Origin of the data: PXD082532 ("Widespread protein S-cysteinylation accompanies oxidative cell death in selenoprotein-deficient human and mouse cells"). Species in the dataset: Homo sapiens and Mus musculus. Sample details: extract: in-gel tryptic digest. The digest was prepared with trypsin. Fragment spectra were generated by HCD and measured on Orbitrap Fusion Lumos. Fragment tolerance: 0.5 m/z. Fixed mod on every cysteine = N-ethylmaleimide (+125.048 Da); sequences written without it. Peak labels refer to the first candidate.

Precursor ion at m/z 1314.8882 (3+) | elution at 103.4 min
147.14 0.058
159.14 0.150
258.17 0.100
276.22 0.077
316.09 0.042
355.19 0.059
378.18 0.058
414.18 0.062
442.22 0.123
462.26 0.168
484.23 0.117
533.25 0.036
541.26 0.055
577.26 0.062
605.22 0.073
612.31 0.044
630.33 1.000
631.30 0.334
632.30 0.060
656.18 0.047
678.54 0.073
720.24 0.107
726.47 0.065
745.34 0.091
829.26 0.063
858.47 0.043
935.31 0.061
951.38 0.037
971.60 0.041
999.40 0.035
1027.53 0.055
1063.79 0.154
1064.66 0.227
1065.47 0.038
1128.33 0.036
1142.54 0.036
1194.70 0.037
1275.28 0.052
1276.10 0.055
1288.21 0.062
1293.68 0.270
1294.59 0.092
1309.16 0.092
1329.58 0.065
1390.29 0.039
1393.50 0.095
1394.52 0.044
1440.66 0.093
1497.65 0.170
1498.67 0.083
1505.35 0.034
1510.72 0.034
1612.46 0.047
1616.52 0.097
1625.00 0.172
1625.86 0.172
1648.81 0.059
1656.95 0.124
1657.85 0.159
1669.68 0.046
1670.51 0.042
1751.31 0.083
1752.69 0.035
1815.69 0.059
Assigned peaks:
147.14: y1 +K
276.22: y2 +E
462.26: y3 +W
533.25: y4 +A
630.33: y5 +P
745.34: y6 +D
858.47: y7 +L
971.60: y8 +L
678.54: y11++ +RDL
1656.95: y13 +WD
1063.79: y17++
1128.33: y18++ +Q
1275.28: y20++ +YM
258.17: y2-H2O
612.31: y5-H2O
1309.16: parent-H2O+++
159.14: imm. W
631.30: y5 13C
Proposed peptides:
1. (+43.01)-M(+15.99)DHYDSQQTNDYMQPEEDWDRDLLLDPAWEK, 60%
Neutral mass: 3941.643 Da